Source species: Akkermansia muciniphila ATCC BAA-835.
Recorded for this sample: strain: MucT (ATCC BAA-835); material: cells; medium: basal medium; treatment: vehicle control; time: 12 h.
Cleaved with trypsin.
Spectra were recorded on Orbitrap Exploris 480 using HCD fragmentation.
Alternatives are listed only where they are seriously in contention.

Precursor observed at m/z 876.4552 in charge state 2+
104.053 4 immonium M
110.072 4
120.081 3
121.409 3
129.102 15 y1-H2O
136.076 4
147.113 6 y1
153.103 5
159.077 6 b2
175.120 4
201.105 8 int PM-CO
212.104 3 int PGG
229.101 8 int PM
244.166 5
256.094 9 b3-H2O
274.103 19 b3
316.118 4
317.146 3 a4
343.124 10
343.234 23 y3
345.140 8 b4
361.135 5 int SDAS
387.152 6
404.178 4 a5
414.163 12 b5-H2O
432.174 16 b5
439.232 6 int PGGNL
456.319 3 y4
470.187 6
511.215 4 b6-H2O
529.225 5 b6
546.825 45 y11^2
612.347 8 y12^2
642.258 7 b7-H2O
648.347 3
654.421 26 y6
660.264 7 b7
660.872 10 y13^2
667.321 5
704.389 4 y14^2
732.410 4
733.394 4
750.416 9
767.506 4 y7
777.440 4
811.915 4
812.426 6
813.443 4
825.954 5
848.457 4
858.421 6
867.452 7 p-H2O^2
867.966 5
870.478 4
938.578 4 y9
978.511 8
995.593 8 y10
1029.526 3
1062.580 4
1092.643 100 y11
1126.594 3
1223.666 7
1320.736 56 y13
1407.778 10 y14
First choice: ASDASPMPGGNLPTLPVK 0.99
Elemental formula: C76H126N20O25S; Explained intensity: 76%; Neutral mass: 1750.896 Da; Residues whose order the peaks leave open: A1-S2, G10-N11, P13-T14, P16-V17